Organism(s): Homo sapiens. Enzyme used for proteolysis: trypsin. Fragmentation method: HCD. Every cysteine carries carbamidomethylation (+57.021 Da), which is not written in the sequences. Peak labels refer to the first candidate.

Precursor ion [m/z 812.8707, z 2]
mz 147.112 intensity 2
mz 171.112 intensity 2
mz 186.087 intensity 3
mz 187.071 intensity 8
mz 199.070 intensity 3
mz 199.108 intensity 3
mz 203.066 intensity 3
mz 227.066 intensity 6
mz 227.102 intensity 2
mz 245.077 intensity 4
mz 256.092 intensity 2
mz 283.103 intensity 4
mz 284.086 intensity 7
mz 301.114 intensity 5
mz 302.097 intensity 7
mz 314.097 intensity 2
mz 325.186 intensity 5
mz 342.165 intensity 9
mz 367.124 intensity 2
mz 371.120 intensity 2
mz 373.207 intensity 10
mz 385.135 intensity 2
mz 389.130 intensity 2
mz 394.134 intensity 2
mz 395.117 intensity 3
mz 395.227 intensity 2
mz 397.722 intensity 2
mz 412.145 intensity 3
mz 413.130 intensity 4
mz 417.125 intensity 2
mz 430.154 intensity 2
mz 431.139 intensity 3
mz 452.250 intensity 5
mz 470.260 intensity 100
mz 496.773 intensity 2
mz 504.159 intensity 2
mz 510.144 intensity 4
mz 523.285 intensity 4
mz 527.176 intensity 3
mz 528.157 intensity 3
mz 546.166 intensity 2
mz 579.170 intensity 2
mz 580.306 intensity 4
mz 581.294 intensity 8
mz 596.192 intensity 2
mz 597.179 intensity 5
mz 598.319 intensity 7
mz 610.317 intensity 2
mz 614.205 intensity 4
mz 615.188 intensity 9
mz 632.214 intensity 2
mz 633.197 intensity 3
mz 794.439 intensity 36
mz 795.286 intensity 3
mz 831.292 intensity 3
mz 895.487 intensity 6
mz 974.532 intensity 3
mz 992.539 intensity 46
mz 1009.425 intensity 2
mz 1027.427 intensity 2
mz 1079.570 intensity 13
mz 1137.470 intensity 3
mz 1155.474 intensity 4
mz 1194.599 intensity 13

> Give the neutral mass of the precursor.
1623.727 Da = 2 × (m/z − 1.00728).

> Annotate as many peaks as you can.
y1 (147.11), y3 (373.21), y4 (470.26), y5 (598.32), y7 (794.44), y7++ (397.72), y8 (895.49), y9 (992.54), y9++ (496.77), y10 (1079.57), y11 (1194.60), b2 (245.08), b3 (302.10), b4 (431.14), b5 (546.17), b6 (633.20), b8 (831.29), b10 (1027.43), b11 (1155.47), y4-H2O (452.25), y5-H2O (580.31), y5-NH3 (581.29), y9-H2O (974.53), b2-H2O (227.07), b3-H2O (284.09), b4-H2O (413.13), b5-H2O (528.16), b6-H2O (615.19), b11-H2O (1137.47), int. PT-CO (171.11), int. GQ[Deamidated] (187.07), int. PT (199.11), int. DS (203.07), int. PE (227.10), int. PVQ (325.19), int. GQ[Deamidated]DS (389.13), int. PTPV (395.23), int. DGQ[Deamidated]D (417.13), int. PTPVQ (523.29)

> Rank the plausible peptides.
{"EDGQ[Deamidated]DSPTPVQPPEK": "secure"}

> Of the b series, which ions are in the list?
b2, b3, b4, b5, b6, b8, b10 and b11.

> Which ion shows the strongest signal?
The identity of the m/z 470.260 peak is y4: the last 4 residues (PPEK), charge 1+.

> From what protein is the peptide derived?
Beta-taxilin (TXLNB, Q8N3L3), residues 33 to 47.

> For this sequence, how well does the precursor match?
theoretical_mz=812.8705; error=+0.3 ppm.